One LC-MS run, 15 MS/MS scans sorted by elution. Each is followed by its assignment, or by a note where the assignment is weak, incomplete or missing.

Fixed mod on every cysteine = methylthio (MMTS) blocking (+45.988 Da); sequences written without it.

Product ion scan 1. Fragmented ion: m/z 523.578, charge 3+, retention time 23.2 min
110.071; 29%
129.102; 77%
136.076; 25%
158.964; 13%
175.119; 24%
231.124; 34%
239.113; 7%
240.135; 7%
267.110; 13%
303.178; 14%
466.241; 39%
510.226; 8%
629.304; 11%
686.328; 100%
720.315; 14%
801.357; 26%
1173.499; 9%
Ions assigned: y1 (175.12), y2 (303.18), y3 (466.24), y4 (629.30), y5 (686.33), y6 (801.36), y11++ (720.32), int HE-CO (239.11), int HE (267.11), imm. H (110.07), imm. Y (136.08)
Rank 1: KHEKDEN[+0.9840]GYYQR at M+1 (90%)
Molecular formula: C67H98N20O24 | Calculated monoisotopic mass: 1566.7063 Da | Source protein: U3 small nucleolar RNA-associated protein 20 (UTP20, P35194) | Precursor neutral mass: 1567.712 Da (M+1 peak)

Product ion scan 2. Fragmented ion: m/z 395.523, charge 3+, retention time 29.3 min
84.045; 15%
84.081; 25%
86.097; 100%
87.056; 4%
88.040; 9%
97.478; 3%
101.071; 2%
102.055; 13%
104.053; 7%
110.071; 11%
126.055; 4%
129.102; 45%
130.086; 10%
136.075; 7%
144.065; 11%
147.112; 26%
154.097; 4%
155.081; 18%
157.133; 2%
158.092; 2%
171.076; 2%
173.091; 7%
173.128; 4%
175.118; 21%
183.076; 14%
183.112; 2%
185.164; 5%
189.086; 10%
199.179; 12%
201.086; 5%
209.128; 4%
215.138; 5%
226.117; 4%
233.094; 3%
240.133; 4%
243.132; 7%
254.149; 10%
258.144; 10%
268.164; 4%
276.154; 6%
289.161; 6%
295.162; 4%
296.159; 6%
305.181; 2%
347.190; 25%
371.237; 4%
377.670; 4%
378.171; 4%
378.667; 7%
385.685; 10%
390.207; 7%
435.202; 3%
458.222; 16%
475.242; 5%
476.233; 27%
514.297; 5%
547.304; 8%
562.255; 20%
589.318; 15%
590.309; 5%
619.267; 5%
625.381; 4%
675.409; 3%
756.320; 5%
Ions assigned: y1 (147.11), y2 (276.15), y5 (619.27), y6 (756.32), y6++ (378.67), y7++ (435.20), y1-H2O (129.10), y1-NH3 (130.09), y2-H2O (258.14), y8-NH3++ (476.23), a1 (88.04), a2 (189.09), imm. K-NH3 (84.08), imm. L/I (86.10), imm. N (87.06), imm. H (110.07)
Rank 1: DTVLHDNNQ[+0.9840]K (70%); DTVLHDN[+0.9840]NQK (15%); DTVLHDNN[+0.9840]QK (10%)
These differ only in where the modification sits.
Source protein: Arrestin-related trafficking adapter 3 (ALY2, P47029) | Precursor neutral mass: 1183.547 Da

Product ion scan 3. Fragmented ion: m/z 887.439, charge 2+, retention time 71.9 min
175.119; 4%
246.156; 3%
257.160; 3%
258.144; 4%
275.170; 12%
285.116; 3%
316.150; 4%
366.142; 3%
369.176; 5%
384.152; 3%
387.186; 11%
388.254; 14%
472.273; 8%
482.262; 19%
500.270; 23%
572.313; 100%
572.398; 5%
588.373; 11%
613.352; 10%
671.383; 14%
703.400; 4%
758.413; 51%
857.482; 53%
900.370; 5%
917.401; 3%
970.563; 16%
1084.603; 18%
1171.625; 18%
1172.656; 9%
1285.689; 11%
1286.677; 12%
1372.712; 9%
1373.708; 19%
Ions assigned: y1 (175.12), y2 (246.16), y6 (572.31), y7 (671.38), y8 (758.41), y9 (857.48), y10 (970.56), y11 (1084.60), y12 (1171.63), y13 (1285.69), y14 (1372.71), b10 (917.40), b5-H2O (384.15), b10-NH3 (900.37)
Rank 1: ASN[+0.9840]GASNSNIVSVPTGAAR (95%)
Molecular formula: C71H120N24O29 | Calculated monoisotopic mass: 1772.8653 Da | Source protein: Protein LDB19 (LDB19, Q12502) | Precursor neutral mass: 1772.863 Da

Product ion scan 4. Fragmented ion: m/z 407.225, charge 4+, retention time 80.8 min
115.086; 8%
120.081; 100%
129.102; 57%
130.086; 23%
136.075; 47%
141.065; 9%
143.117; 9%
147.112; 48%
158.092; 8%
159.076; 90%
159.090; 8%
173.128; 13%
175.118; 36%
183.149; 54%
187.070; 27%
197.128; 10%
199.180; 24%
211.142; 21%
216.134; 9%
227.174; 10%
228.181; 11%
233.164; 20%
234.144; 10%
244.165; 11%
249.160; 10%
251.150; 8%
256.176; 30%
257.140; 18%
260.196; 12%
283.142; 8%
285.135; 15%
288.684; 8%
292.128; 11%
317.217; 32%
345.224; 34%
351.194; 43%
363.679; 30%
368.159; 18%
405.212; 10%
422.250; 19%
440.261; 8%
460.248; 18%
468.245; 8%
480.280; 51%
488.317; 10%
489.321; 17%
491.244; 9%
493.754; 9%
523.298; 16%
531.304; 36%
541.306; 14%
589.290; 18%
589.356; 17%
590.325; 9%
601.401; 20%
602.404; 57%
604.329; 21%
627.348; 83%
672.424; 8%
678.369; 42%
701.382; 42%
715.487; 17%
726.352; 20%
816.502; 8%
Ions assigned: y1 (175.12), y3 (345.22), y4 (460.25), y5 (589.29), y6 (726.35), y6++ (363.68), y8++ (493.75), b2 (256.18), b4 (440.26), b5 (541.31), y1-NH3 (158.09), b2-NH3++ (120.08), b4-H2O (422.25), b5-H2O (523.30), a2 (228.18)
Rank 1: RVPSTVFIHEN[+0.9840]GIR (99%)
Molecular formula: C72H116N22O21 | Calculated monoisotopic mass: 1624.8685 Da | Source protein: FACT complex subunit SPT16 (SPT16, P32558) | Precursor neutral mass: 1624.871 Da

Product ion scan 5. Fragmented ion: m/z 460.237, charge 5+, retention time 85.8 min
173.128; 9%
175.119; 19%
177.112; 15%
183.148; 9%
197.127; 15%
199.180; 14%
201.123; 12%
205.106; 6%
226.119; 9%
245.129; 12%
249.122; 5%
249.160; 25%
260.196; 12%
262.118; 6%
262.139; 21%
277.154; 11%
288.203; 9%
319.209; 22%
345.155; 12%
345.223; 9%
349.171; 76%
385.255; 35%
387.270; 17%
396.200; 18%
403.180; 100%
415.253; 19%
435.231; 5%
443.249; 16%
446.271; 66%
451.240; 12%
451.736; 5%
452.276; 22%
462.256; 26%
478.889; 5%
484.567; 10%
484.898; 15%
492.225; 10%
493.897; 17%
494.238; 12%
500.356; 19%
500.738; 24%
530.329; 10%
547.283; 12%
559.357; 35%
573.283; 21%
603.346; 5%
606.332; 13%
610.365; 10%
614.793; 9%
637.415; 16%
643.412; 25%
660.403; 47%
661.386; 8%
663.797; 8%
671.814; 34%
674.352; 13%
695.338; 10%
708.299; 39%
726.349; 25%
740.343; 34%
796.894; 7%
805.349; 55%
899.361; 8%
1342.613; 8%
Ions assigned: y2 (262.14), y3 (349.17), y4 (462.26), b8++ (500.74), b10++ (614.79), b11 (1342.61), b11++ (671.81), b12++ (740.34), b12+++ (493.90), y5-NH3 (573.28), b8-NH3++ (492.23)
Rank 1: KLDNEREDLDNHLIQISDK at M+2 (90%)
Molecular formula: C96H159N29O36 | Calculated monoisotopic mass: 2294.1503 Da | Source protein: Protein GCN20 (GCN20, P43535) | Precursor neutral mass: 2296.149 Da (M+2 peak)

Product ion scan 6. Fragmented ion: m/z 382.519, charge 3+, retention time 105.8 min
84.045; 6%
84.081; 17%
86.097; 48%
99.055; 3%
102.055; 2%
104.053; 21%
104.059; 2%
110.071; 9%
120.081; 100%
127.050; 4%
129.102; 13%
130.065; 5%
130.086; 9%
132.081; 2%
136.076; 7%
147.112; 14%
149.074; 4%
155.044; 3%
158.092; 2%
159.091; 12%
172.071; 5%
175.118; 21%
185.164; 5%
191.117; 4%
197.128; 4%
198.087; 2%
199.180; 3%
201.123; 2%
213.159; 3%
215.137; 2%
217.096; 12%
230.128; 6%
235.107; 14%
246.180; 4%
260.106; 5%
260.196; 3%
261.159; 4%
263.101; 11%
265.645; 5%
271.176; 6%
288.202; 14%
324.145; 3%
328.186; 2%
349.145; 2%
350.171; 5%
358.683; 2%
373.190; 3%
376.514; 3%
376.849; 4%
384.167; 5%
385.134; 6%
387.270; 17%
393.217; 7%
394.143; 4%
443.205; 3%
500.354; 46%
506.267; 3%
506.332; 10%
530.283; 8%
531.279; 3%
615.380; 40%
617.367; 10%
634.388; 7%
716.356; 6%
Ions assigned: y1 (175.12), y3 (393.22), y4 (530.28), y4++ (265.65), y5 (716.36), y5++ (358.68), b2 (172.07), y1-NH3 (158.09), y5-NH3++ (350.17), y6-NH3++ (443.21), b2-NH3 (155.04), prec-NH3+++ (376.51), imm. H (110.07), imm. F (120.08), imm. W (159.09), prec-NH3+++ iso1 (376.85)
Rank 1: GNAWWHFAR at M+1 (60%); something else (40%)
Precursor neutral mass: 1144.535 Da (M+1 peak)

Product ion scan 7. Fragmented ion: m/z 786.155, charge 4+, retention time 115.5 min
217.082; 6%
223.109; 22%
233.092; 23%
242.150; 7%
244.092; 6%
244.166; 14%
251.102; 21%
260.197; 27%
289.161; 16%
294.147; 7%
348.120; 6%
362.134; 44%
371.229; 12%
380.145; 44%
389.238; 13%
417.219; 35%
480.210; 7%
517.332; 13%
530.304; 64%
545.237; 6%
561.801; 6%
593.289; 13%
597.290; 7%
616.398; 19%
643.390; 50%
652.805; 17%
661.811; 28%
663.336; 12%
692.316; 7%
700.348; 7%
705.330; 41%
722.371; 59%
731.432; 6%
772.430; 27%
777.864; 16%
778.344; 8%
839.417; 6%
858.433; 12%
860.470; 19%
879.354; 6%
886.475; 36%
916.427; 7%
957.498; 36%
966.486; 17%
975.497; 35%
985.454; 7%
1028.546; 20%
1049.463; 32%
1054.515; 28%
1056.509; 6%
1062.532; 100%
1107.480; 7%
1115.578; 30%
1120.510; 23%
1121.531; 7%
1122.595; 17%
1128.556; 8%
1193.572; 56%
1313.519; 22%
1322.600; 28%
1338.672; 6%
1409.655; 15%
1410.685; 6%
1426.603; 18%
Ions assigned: y2 (289.16), y3 (417.22), y4 (530.30), y5 (643.39), y6 (772.43), y7 (886.48), y9 (1028.55), y10 (1115.58), b12-NH3 (1410.69), int KLE (371.23)
Rank 1: EAQKLEHDYSILNKENISAANELIQNR at M+1 (75%); EAQ[+0.9840]KLEHDYSILNKENISAANELIQNR (5%); something else (20%)
The 1 Da shift has two readings: isotope or deamidation.
Precursor neutral mass: 3140.591 Da (M+1 peak)

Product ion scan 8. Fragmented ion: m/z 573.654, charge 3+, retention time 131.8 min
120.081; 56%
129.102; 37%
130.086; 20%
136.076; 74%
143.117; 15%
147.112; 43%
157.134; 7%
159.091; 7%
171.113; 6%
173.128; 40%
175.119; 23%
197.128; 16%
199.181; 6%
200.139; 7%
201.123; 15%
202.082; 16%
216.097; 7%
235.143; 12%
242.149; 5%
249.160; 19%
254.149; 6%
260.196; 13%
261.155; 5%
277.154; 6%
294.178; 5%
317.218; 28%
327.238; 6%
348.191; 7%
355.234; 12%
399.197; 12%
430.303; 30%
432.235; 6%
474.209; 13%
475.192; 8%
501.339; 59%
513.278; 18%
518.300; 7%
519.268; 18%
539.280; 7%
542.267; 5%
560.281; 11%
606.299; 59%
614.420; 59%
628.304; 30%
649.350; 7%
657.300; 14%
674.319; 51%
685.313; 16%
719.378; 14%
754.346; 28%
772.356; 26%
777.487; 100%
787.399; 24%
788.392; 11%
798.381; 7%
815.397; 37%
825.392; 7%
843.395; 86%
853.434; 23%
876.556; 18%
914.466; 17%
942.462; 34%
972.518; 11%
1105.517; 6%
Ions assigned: y1 (147.11), y2 (260.20), y3 (317.22), y4 (430.30), y5 (501.34), y6 (614.42), y7 (777.49), y8 (876.56), b4 (513.28), b5 (628.30), b7 (772.36), b8 (843.40), b9 (942.46), b10 (1105.52), y1-H2O (129.10), y1-NH3 (130.09), b7-H2O (754.35), a8 (815.40), a9 (914.47), int AV-CO (143.12), int AV (171.11), int GSA (216.10), int ALG (242.15), int YL-CO (249.16), int YL (277.15), int YLA (348.19), int LALG (355.23), imm. Y (136.08)
Rank 1: NRLEN[+0.9840]GSAVYLALGLK (95%)
Molecular formula: C76H127N21O24 | Calculated monoisotopic mass: 1717.9363 Da | Source protein: Ran GTPase-activating protein 1 (RNA1, P11745) | Precursor neutral mass: 1717.940 Da

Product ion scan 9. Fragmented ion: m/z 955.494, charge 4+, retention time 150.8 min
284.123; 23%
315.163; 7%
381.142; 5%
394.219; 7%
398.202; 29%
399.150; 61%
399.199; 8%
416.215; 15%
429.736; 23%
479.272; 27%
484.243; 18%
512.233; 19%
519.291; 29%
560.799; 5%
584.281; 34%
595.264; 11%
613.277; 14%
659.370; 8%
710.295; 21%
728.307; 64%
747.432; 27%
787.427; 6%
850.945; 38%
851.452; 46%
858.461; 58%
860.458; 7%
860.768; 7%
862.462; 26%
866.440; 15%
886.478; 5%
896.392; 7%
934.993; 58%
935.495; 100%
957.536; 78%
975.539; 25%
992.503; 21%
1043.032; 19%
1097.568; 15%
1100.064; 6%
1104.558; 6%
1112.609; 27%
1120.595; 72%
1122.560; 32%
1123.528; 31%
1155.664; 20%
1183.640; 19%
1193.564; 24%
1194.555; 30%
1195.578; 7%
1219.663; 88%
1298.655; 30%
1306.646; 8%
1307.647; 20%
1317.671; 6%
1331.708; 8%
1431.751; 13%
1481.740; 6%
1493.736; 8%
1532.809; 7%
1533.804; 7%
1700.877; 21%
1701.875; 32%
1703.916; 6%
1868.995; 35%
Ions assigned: none
Rank 1: no reliable match
Precursor neutral mass: 3817.947 Da

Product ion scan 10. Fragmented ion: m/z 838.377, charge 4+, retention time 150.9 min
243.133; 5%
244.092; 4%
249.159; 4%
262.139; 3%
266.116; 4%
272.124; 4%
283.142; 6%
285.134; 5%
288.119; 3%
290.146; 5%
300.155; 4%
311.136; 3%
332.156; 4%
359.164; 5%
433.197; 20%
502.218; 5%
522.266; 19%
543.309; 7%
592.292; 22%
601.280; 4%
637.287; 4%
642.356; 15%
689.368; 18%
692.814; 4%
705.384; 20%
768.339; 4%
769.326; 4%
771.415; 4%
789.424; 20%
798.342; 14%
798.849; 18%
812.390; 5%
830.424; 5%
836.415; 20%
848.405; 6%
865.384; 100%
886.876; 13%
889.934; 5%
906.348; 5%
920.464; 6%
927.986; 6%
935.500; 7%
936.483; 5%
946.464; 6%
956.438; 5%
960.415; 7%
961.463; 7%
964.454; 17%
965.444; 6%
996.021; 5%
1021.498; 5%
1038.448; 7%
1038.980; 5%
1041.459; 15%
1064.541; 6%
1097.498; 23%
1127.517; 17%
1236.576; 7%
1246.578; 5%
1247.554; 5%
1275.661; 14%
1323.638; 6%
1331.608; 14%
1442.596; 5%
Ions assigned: y4 (522.27), y5 (637.29), y6 (768.34), y7 (865.38), y7++ (433.20), y8 (964.45), y9 (1127.52), y11 (1331.61), y25+++ (965.44), b3 (359.16), b11 (1246.58), b16++ (886.88), b17++ (960.42), b19++ (1038.45), b5-H2O++ (285.13), int EAA (272.12), int PNA (283.14)
Rank 1: SRDPMKEAAMEPNADEFVGFYVPMDYSPR at M+1 (90%)
Molecular formula: C147H217N37O47S3 | Calculated monoisotopic mass: 3348.4890 Da | Source protein: ERAD-associated E3 ubiquitin-protein ligase component HRD3 (HRD3, Q05787) | Precursor neutral mass: 3349.479 Da (M+1 peak)

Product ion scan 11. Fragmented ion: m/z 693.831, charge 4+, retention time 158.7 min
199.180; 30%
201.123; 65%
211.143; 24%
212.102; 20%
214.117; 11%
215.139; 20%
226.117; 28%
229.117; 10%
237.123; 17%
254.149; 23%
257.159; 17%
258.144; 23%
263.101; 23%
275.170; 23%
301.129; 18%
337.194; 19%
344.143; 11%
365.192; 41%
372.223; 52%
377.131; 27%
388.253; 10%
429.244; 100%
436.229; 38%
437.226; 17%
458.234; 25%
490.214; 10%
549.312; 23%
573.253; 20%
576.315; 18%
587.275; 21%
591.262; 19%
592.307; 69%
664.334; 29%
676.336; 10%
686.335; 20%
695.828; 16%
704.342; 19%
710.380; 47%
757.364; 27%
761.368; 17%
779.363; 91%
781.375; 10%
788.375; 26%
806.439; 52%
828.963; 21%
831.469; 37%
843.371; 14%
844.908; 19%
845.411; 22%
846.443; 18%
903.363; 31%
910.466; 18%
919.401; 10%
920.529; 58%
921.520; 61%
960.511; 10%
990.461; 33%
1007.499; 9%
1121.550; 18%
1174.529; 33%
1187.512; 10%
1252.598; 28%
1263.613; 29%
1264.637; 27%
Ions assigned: y2 (275.17), y3 (372.22), y4 (429.24), y5 (592.31), y7 (806.44), b4 (365.19), b5 (436.23), b6 (549.31), b7 (664.33), b8 (779.36), b10 (990.46), b12 (1252.60), b14++ (788.38), b15++ (844.91), b16++ (919.40), y2-H2O (257.16), y2-NH3 (258.14), y6-NH3 (676.34), a4 (337.19), int LD-CO (201.12), int PN (212.10), int NV (214.12), int LT (215.14), int PQ (226.12), int LD (229.12), int YH (301.13), int LDD (344.14), int HWI (437.23), b15++ iso1 (845.41)
Rank 1: GAVHALDDPNVYHWICQLTYGPQK at M+1 (98%)
Molecular formula: C125H183N33O35S2 | Calculated monoisotopic mass: 2770.2996 Da | Source protein: Protein CAF40 (CAF40, P53829) | Precursor neutral mass: 2771.295 Da (M+1 peak)

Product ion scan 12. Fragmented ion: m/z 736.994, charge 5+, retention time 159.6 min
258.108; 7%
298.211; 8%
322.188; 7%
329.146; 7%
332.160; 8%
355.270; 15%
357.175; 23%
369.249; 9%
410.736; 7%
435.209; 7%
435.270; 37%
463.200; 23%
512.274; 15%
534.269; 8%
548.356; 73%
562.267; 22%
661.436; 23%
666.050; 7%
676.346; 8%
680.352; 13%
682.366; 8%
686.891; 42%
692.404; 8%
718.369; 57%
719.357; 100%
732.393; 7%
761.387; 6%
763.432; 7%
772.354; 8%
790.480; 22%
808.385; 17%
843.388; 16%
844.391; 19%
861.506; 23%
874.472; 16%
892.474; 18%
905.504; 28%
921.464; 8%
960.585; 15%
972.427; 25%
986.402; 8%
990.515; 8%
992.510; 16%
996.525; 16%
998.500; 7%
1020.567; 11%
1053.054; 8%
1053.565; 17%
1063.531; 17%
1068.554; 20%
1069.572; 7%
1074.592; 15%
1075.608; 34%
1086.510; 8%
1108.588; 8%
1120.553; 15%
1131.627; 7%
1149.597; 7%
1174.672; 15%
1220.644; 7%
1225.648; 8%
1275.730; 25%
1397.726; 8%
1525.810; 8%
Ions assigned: y2 (322.19), y3 (435.27), y4 (548.36), y5 (661.44), y6 (790.48), y7 (905.50), y11 (1397.73), y12 (1525.81), y16++ (996.53), y17++ (1053.05), y28+++ (1108.59), b3 (357.18), b12-NH3++ (680.35), int QEA (329.15), int PLRDPI (692.40)
Rank 1: NLEAPLRDPIQEAQLSELHKDLTYDEIILFR at M+1 (90%)
Molecular formula: C165H263N43O52 | Calculated monoisotopic mass: 3678.9257 Da | Source protein: Intermembrane lipid transfer protein VPS13 (VPS13, Q07878) | Precursor neutral mass: 3679.934 Da (M+1 peak)

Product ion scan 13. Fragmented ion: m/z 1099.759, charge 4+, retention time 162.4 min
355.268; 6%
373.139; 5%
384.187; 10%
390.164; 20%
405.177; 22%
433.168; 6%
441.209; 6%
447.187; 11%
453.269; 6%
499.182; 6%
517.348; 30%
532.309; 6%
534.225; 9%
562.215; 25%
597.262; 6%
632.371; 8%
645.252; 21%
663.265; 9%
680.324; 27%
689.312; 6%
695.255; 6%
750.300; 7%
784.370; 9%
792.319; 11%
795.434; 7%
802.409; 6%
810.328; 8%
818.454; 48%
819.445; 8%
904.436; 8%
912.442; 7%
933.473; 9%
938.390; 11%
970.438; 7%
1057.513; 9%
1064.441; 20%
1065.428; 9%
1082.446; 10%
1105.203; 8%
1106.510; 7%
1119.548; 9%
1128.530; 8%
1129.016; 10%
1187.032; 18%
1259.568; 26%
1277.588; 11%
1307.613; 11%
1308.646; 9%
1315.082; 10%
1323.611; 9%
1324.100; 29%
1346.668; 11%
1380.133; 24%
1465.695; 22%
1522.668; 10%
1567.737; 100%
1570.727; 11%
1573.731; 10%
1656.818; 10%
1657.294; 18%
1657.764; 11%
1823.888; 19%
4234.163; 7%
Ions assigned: y4 (517.35), y5 (632.37), y6 (818.45), y7 (933.47), y8 (1119.55), y10 (1307.61), y12 (1567.74), y12++ (784.37), y14 (1823.89), y14++ (912.44), y17++ (1128.53), y19++ (1259.57), y20++ (1323.61), y21++ (1380.13), b4 (433.17), b5 (562.22), b6 (663.27), b7 (810.33), b8 (938.39), b10 (1082.45), b15 (1522.67), y20-NH3++ (1315.08), b6-H2O (645.25), b7-H2O (792.32), b10-H2O (1064.44), b10-NH3 (1065.43), a4 (405.18), int PASQ (384.19), int PYE (390.16), int PASQG (441.21), int GPYE (447.19)
Rank 1: DGPYETFQGSPASQGILQFDMWDQKPYGMWDWDTLRK at M+2 (90%); DGPYETFQGSPASQGILQ[+0.9840]FDMWDQKPYGMWDWDTLRK at M+1 (5%)
The 1 Da shift has two readings: isotope or deamidation.
Molecular formula: C200H281N49O60S2 | Calculated monoisotopic mass: 4392.9885 Da | Source protein: Ribonucleoside-diphosphate reductase large chain 1 (RNR1, P21524) | Precursor neutral mass: 4395.007 Da (M+2 peak)

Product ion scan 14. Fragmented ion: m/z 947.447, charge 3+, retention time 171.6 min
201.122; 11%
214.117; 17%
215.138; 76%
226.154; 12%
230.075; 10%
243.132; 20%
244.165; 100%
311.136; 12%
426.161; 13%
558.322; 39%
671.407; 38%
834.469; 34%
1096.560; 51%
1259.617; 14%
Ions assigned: y2 (244.17), y5 (558.32), y6 (671.41), y7 (834.47), y9 (1096.56), y10 (1259.62), b2 (243.13), y2-H2O (226.15), a2 (215.14), int IS (201.12), int DN (230.08), int FY (311.14)
Rank 1: ELAEDFEKELDNFYDFYISNIPK at M+1 (55%); ELAEDFEKELDN[+0.9840]FYDFYISNIPK (30%)
The 1 Da shift has two readings: isotope or deamidation.
Source protein: SAGA complex/NuA4 acetyltransferase complex subunit TRA1 (TRA1, P38811) | Precursor neutral mass: 2839.319 Da (M+1 peak)

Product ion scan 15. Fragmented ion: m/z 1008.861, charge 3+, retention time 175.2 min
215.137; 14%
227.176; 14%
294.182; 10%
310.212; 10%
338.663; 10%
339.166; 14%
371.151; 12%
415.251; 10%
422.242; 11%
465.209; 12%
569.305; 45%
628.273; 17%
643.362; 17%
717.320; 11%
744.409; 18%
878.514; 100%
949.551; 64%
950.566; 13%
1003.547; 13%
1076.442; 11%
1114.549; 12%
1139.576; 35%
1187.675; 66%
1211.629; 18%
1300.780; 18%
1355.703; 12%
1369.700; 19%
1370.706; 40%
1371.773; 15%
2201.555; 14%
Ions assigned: y2 (294.18), y3 (422.24), y4 (569.31), y7 (878.51), y8 (949.55), y10 (1211.63), y12 (1369.70), b2 (227.18), b4 (415.25), b6 (643.36), b7 (744.41), b11 (1114.55), b13 (1355.70), int TL (215.14), int PLV (310.21), y12 iso1 (1370.71)
Rank 1: LLSTLDTPSADIQQAVSACIAPLVFQFK at M+2 (90%)
Molecular formula: C136H220N32O41S2 | Calculated monoisotopic mass: 3021.5555 Da | Source protein: eIF-2-alpha kinase activator GCN1 (GCN1, P33892) | Precursor neutral mass: 3023.561 Da (M+2 peak)

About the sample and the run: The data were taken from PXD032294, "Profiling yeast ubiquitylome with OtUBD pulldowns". Species sampled: Saccharomyces cerevisiae. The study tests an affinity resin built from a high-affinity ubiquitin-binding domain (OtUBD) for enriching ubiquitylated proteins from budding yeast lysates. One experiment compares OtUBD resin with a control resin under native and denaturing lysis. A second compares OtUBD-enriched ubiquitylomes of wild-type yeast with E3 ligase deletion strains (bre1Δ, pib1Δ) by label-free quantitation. Proteins were proteolysed with trypsin. Mass spectrometer used: Q Exactive.